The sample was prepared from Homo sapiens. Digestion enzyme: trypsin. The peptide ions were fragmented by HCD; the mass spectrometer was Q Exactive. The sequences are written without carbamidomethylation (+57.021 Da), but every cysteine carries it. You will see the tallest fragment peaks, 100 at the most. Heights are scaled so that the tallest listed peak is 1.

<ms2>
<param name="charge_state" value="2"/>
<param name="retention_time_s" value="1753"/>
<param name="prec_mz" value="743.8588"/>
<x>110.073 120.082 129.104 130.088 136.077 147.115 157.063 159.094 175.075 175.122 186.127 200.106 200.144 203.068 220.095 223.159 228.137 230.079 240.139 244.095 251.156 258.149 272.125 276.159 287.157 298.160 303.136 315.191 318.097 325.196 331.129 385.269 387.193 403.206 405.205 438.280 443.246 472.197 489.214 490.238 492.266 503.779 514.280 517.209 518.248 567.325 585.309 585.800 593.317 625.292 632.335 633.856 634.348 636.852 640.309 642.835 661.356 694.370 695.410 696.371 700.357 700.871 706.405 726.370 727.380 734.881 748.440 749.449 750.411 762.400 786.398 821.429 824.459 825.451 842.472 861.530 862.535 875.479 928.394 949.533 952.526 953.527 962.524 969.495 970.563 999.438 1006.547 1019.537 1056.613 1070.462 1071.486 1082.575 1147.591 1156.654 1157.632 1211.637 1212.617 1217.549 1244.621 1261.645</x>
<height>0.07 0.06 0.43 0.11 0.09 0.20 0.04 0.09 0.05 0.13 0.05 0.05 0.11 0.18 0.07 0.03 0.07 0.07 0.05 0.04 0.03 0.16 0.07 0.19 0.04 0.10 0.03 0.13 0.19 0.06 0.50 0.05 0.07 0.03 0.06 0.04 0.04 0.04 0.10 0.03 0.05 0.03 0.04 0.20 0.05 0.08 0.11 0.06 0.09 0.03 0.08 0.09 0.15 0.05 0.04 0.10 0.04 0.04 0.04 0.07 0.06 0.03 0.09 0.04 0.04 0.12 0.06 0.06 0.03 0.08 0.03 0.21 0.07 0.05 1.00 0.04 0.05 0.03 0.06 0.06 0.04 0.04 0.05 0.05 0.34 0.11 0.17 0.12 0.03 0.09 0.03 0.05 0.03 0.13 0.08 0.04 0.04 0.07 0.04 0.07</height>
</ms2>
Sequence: SDDYGKDLTSVMR (99%)
Molecular formula: C61H99N17O24S
Precursor mass error: +17.5 ppm
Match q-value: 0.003
Cleavage: one end was not made by the enzyme
Identified fragments: imm(Y) 136.077 | a2 175.075 | y1 175.122 | b2 203.068 | b3 318.097 | b9-H2O(2+) 489.214 | y4 492.266 | y9(2+) 503.779 | y10(2+) 585.309 | y5 593.317 | y6 706.405 | y7 821.429 | y8 949.533 | y9 1006.547